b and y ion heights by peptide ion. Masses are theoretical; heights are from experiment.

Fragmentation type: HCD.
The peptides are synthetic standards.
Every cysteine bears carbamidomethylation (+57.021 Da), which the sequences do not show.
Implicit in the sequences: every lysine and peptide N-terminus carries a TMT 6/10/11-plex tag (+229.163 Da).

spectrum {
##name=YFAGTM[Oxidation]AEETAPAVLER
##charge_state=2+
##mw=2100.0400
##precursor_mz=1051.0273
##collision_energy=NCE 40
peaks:
175.1190=73 [y1]
304.1616=11 [y2]
393.2336=100 [b1]
417.2456=11 [y3]
516.3140=10 [y4]
540.3019=65 [b2]
587.3511=4 [y5]
611.3391=33 [b3]
668.3605=27 [b4]
684.4039=33 [y6]
755.4410=32 [y7]
769.4082=29 [b5]
856.4887=29 [y8]
916.4436=6 [b6]
985.5313=26 [y9]
987.4807=4 [b7]
1114.5739=12 [y10]
1116.5233=4 [b8]
1185.6110=23 [y11]
}

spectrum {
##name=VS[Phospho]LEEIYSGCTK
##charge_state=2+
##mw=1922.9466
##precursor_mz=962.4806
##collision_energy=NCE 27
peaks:
329.2386=54 [b1]
376.2757=36 [y1]
477.3234=17 [y2]
496.2370=35 [b2]
609.3210=15 [b3]
637.3541=8 [y3]
694.3755=32 [y4]
738.3636=40 [b4]
781.4075=50 [y5]
867.4062=36 [b5]
944.4709=100 [y6]
980.4903=45 [b6]
1057.5549=41 [y7]
1143.5536=12 [b7]
1186.5975=29 [y8]
1315.6401=21 [y9]
1428.7242=15 [y10]
}

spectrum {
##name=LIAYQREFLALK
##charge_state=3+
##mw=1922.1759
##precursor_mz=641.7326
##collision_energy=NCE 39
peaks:
343.2543=77 [b1]
376.2757=81 [y1]
456.3383=43 [b2]
487.8029=36 [b6 2+]
489.3598=68 [y2]
527.3754=64 [b3]
552.3242=16 [b7 2+]
553.3502=8 [y7 2+]
560.3969=100 [y3]
617.3795=9 [y8 2+]
625.8584=11 [b8 2+]
673.4810=42 [y4]
682.4004=16 [b9 2+]
690.4388=41 [b4]
698.9111=13 [y9 2+]
717.9189=23 [b10 2+]
734.4297=35 [y10 2+]
774.4610=13 [b11 2+]
790.9717=46 [y11 2+]
818.4974=17 [b5]
820.5494=25 [y5]
949.5920=17 [y6]
}